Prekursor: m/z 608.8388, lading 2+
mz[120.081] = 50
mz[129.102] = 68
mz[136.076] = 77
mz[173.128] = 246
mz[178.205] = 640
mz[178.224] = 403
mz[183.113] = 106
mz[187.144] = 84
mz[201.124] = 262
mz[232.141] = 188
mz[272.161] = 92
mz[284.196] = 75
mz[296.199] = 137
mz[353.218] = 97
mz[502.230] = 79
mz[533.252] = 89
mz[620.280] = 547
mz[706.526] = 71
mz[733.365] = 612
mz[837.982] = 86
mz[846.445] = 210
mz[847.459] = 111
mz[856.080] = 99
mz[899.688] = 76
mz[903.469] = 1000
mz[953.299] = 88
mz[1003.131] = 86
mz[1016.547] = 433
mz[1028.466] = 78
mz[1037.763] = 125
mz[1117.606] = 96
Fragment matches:
  232.14 y2 +GR
  533.25 y4 +WD
  620.28 y5 +S
  733.37 y6 +L
  846.45 y7 +L
  903.47 y8 +G
  1016.55 y9 +I
  1117.61 y10 +T
  201.12 b2 +VT
  183.11 b2-H2O
  296.20 b3-H2O
  353.22 b4-H2O
  173.13 a2
  272.16 int(TIG)
  284.20 int(IGL)
  502.23 int(LSWD)
Proposed peptide: VTIGLLSWDGR (prob. 99%)
Modified residues: none
Calculated mass: 1215.6612 Da
Error: +1.5 ppm
Share of listed intensity explained: 67%
Neutral mass: 1215.663 Da

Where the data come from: The analysed material came from Macaca mulatta. Proteins were digested with trypsin. Instrument used: Orbitrap Fusion Lumos. Fragmentation used: HCD.